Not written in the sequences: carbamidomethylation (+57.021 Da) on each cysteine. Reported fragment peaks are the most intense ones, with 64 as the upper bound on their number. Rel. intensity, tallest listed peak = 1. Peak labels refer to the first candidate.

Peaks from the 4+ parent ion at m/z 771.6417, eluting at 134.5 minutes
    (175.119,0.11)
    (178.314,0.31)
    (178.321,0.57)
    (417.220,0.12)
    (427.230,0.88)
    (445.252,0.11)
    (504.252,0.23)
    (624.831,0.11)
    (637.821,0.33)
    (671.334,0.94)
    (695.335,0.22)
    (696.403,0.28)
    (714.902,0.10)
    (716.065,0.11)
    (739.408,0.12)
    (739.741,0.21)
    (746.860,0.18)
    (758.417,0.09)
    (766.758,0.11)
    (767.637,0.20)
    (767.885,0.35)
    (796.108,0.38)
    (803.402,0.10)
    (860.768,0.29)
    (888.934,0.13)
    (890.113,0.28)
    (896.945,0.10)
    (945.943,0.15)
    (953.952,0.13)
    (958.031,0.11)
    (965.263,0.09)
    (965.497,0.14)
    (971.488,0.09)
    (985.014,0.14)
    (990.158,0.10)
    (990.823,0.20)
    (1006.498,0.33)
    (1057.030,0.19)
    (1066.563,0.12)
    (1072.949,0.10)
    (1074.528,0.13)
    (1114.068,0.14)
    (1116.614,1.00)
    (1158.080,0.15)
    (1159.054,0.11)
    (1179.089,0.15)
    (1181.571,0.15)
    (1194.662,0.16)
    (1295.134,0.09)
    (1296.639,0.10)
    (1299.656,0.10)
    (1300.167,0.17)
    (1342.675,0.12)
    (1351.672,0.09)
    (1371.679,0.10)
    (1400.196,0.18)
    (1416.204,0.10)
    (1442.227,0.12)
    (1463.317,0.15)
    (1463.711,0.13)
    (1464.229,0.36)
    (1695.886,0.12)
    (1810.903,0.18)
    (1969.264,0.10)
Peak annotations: y1 = 175.119, y4 = 417.220, y5 = 504.252, z11^2 = 637.821, z12^2 = 695.335, y13^2 = 746.860, y14^2 = 803.402, b21^3 = 860.768, b15-17^2 = 888.934, z16^2 = 945.943, y16^2 = 953.952, y9 = 971.488, z25^3 = 990.158, b17^2 = 1057.030, y18^2 = 1074.528, c18^2 = 1114.068, z20^2 = 1181.571, c10 = 1194.662, z22^2 = 1295.134, c22^2 = 1342.675, z23^2 = 1351.672, z24^2 = 1416.204, c14 = 1695.886, c15 = 1810.903
Peptide call: VHELLNMVQLDWLSDRYPEQLSGGQR
Confidence: 0.99
Formula: C135H211N39O42S | Calculated mass: 3082.5295 Da | Intensity explained: 28% | Bond coverage: 16 of 25

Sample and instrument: Sample conditions: organism: Homo sapiens; method: Orbitrap Fusion Lumos, trypsin digest, EThcD. The protein sample was treated with trypsin for digestion. These are EThcD spectra.